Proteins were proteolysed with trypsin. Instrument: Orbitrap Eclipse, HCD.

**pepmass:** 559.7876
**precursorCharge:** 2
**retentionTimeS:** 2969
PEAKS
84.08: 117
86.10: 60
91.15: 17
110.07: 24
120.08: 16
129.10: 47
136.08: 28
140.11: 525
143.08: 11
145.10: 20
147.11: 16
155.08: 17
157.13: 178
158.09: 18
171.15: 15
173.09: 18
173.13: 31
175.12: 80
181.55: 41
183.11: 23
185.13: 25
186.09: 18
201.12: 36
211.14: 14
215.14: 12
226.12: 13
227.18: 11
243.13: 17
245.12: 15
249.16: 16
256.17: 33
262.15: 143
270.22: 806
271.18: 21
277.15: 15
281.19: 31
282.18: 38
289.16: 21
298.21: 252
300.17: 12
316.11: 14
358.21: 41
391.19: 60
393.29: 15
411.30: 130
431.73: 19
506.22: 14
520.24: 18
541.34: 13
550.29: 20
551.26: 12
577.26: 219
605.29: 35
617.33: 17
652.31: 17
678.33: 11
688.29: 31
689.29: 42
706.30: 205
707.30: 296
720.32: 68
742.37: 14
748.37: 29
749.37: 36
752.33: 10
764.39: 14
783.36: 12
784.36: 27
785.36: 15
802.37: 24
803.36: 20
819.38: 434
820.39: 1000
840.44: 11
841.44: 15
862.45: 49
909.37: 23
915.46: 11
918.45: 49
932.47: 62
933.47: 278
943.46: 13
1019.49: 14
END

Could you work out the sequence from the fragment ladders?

Given a precursor m/z of 559.7876 and a charge of 2+, the neutral mass equals 1117.561 Da.

The y series is read from the C-terminus and starts from water plus a proton (19.018):
y1 175.12: +156.10 = R
y2 262.15: +87.03 = S
y3 391.19: +129.04 = E
y4 506.22: +115.03 = a gap consistent with D
y5 605.29: +99.07 = V
y6 720.32: +115.03 = D
y7 819.38: +99.06 = V
y8 918.45: +99.07 = V
y9 1019.49: +101.04 = T
From the final y ion to the full peptide (MH+): 99.08 = V

That gives VTVVDV<gap 115.03>ESR; these steps do not settle the rest.

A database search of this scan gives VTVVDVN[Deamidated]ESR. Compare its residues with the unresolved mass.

Gap 115.03 -> N[Deamidated] (115.027)
Its calculated mass is 1117.562 Da, and the precursor gives 1117.561.

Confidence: 99%
Peak identities:
819.38,y7
262.15,y2
175.12,y1
720.32,y6
391.19,y3
918.45,y8
282.18,b3-H2O
201.12,b2
605.29,y5
173.13,a2
183.11,b2-H2O
158.09,y1-NH3
245.12,y2-NH3
1019.49,y9
506.22,y4